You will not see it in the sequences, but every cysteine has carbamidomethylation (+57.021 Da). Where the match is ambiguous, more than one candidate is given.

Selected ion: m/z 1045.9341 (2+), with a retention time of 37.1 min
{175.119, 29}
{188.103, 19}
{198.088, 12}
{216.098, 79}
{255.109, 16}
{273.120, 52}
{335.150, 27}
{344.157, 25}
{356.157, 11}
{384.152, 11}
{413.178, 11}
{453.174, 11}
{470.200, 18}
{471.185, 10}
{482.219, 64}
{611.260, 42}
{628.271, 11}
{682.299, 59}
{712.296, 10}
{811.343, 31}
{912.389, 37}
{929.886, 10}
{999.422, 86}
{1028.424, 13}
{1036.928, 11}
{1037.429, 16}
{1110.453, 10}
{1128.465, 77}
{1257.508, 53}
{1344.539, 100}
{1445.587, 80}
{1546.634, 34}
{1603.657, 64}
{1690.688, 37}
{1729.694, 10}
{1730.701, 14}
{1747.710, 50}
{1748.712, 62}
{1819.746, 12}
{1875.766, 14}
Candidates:
- NTGAGSGTTSEESTEAEFCR, confident, 99%
PTMs: only the fixed ones
Molecular formula: C81H127N25O38S
Calculated monoisotopic mass: 2089.8495 Da
Error: +2.0 ppm
Explained intensity: 94%
Backbone bonds with an ion: 18 of 19
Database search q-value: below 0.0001
Precursor neutral mass: 2089.854 Da
Annotation:
y1	175.119
y2	335.150
y3	482.219
y4	611.260
y5	682.299
y6	811.343
y7	912.389
y8	999.422
y9	1128.465
y10	1257.508
y11	1344.539
y12	1445.587
y13	1546.634
y14	1603.657
y15	1690.688
y16	1747.710
y18	1875.766
b2	216.098
b3	273.120
b4	344.157
y9-H2O	1110.453
y16-H2O	1729.694
b2-H2O	198.088
b3-H2O	255.109
b5-NH3	384.152
b6-H2O	470.200
b6-NH3	471.185
b8-H2O	628.271
a2	188.103
precursor-H2O²⁺	1036.928
precursor-NH3²⁺	1037.429
y16-H2O M+1	1730.701
y16 M+1	1748.712

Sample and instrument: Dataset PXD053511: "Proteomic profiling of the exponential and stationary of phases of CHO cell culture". The sample was prepared from Cricetulus griseus. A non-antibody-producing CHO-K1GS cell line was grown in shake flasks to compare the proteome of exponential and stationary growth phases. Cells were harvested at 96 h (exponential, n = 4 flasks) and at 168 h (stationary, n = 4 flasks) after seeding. Conditions of this sample: strain: CHO-K1GS (non-antibody producing); material: cell pellet; medium: CD FortiCHO with 4 mM L-glutamine; treatment: cycloheximide before harvest; dose: 100 µg/ml for 5 min; time: 96 h (exponential phase). Proteins were digested with trypsin. Instrument = Orbitrap Eclipse; fragmentation = HCD.